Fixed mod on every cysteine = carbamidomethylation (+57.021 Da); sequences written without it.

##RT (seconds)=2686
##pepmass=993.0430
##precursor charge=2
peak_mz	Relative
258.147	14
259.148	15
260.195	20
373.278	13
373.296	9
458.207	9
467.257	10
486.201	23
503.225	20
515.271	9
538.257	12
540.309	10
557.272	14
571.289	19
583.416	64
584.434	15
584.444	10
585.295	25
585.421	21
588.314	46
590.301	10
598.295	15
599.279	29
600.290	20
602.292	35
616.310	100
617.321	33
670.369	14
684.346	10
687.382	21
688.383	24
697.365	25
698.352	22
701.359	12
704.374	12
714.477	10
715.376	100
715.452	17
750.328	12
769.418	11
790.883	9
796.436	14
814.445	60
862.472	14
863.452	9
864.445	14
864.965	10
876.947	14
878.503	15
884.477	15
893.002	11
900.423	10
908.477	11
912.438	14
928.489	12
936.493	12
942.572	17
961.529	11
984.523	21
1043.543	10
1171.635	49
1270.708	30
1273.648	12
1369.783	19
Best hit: LSGMNLVVNDLDMPLIIK (very strong)
Modified residues: none
Monoisotopic mass: 1984.0737 Da
Cleavages seen: 11 of 17
Protein match: starch synthase (glgA_2, A0A1G5CD06)
Residues: 63-80
Observed mass: 1984.071 Da
Explained peaks: 260.195 y_2; 373.278 y_3; 583.416 y_5; 942.572 y_8; 1171.635 y_10; 1270.708 y_11; 1369.783 y_12; 936.493 y_17^2+; 258.147 b_3; 503.225 b_5; 616.310 b_6; 715.376 b_7; 814.445 b_8; 928.489 b_9; 884.477 y_16-17^2+; 486.201 b_5-17; 598.295 b_6-18; 599.279 b_6-17; 697.365 b_7-18; 698.352 b_7-17; 796.436 b_8-18; 588.314 a_6; 687.382 a_7; 984.523 precursor-17^2+

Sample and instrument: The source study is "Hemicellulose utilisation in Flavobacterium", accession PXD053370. Sample organism: Flavobacterium sp. F52. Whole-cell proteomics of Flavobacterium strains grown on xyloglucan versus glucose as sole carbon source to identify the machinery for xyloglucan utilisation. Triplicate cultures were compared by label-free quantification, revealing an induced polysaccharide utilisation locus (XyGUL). Sample conditions: strain: DSM2064 (UW101); material: whole cells; medium: minimal A medium with xyloglucan. Enzymatic digestion was performed using trypsin. Data acquired on Orbitrap Fusion.